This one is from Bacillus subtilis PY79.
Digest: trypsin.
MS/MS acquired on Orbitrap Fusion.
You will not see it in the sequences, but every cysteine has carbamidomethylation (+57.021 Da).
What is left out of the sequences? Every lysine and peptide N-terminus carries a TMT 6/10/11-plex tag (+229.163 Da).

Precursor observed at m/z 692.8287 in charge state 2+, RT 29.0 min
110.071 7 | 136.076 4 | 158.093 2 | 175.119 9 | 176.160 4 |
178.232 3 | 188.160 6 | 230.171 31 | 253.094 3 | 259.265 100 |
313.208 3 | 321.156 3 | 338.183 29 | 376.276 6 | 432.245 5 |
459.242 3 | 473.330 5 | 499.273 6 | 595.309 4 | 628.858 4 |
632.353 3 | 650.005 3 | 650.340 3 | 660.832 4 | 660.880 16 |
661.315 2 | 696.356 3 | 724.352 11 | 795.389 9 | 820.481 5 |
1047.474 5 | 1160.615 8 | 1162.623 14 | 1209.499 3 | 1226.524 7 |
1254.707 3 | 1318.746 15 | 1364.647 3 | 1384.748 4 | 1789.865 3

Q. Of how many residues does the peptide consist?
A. Number of residues: 8.

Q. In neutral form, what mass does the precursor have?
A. 1383.643 Da, which is the difference m/z − 1.00728 multiplied by 2.

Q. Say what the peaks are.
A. 175.119 (y1), 338.183 (y2), 432.245 (b1), 595.309 (b2), 724.352 (b3), 795.389 (b4), 1047.474 (b6), 158.093 (y1-17), 321.156 (y2-17), 696.356 (a3), 110.071 (imm H), 136.076 (imm Y), 230.171 (cleaved tag)

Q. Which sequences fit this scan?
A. {"W(ox)YEAHDYR": "90%"}

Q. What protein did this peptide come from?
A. Cortical fragment-lytic enzyme (sleL, P37531), residues 261 to 268 (shared; other genes: 1).